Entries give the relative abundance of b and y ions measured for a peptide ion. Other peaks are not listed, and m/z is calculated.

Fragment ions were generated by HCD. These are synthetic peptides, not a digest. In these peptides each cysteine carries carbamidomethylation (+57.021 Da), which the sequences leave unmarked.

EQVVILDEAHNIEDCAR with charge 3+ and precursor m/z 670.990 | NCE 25
(175.12 1) (y1)
(246.16 1) (y2)
(258.11 25) (b2)
(357.18 11) (b3)
(406.19 5) (y3)
(456.25 4) (b4)
(507.72 4) (y8^2)
(521.21 3) (y4)
(543.24 4) (y9^2)
(569.33 1) (b5)
(607.76 7) (y10^2)
(650.26 6) (y5)
(665.28 26) (y11^2)
(682.41 1) (b6)
(721.82 85) (y12^2)
(763.34 3) (y6)
(778.36 100) (y13^2)
(827.90 68) (y14^2)
(877.43 41) (y15^2)
(926.48 1) (b8)
(941.46 1) (y16^2)
(1014.44 4) (y8)
(1085.48 2) (y9)
(1134.58 1) (b10)
(1214.52 1) (y10)
(1329.55 1) (y11)
(1442.63 1) (y12)

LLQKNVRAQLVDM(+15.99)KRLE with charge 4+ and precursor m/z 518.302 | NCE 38
(148.06 38) (y1)
(227.18 40) (b2)
(261.14 11) (y2)
(273.17 10) (y4^2)
(346.69 100) (y5^2)
(348.72 3) (b6^2)
(351.22 3) (b9^3)
(355.23 10) (b3)
(404.21 10) (y6^2)
(417.25 51) (y3)
(426.77 3) (b7^2)
(453.74 8) (y7^2)
(491.95 3) (y12^3)
(509.29 4) (b13^3)
(526.32 58) (b9^2)
(529.96 9) (y13^3)
(545.34 61) (y4)
(551.99 9) (b14^3)
(572.66 28) (y14^3)
(582.86 26) (b10^2)
(597.37 6) (b5)
(609.83 4) (y10^2)
(615.34 9) (y15^3)
(653.04 12) (y16^3)
(687.88 10) (y11^2)
(689.91 18) (b12^2)
(692.38 27) (y5)
(737.41 10) (y12^2)
(763.43 16) (b13^2)
(794.44 55) (y13^2)
(807.40 48) (y6)
(827.48 24) (b14^2)
(858.48 38) (y14^2)
(906.47 13) (y7)
(922.51 12) (y15^2)
(1019.56 4) (y8)
(1051.64 6) (b9)

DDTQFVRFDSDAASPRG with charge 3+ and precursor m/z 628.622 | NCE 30
(231.06 25) (b2)
(329.19 7) (y3)
(332.11 9) (b3)
(416.23 23) (y4)
(460.17 5) (b4)
(487.26 32) (y5)
(558.30 29) (y6)
(589.78 35) (y11^2)
(607.24 7) (b5)
(639.32 45) (y12^2)
(673.33 9) (y7)
(706.30 2) (b6)
(712.85 100) (y13^2)
(760.36 16) (y8)
(776.88 44) (y14^2)
(827.40 20) (y15^2)
(862.41 5) (b7)
(875.39 4) (y9)
(1009.47 2) (b8)
(1022.45 4) (y10)
(1124.50 4) (b9)
(1326.56 2) (b11)

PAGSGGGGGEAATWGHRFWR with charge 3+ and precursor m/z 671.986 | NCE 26
(169.10 23) (b2)
(175.12 1) (y1)
(226.12 9) (b3)
(313.15 8) (b4)
(370.17 2) (b5)
(644.33 5) (y10^2)
(737.36 4) (y12^2)
(765.87 5) (y13^2)
(794.38 11) (y14^2)
(822.89 16) (y15^2)
(851.40 35) (y16^2)
(894.92 18) (y17^2)
(923.43 100) (y18^2)
(958.95 45) (y19^2)

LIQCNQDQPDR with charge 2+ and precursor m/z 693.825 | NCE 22
(175.12 7) (y1)
(227.18 14) (b2)
(355.23 17) (b3)
(387.20 65) (y3)
(515.26 14) (y4)
(515.26 14) (b4)
(580.74 100) (y9^2)
(630.28 11) (y5)
(637.28 13) (y10^2)
(758.34 9) (y6)
(872.39 20) (y7)
(872.39 20) (b7)
(1000.45 15) (b8)
(1032.42 30) (y8)
(1160.47 25) (y9)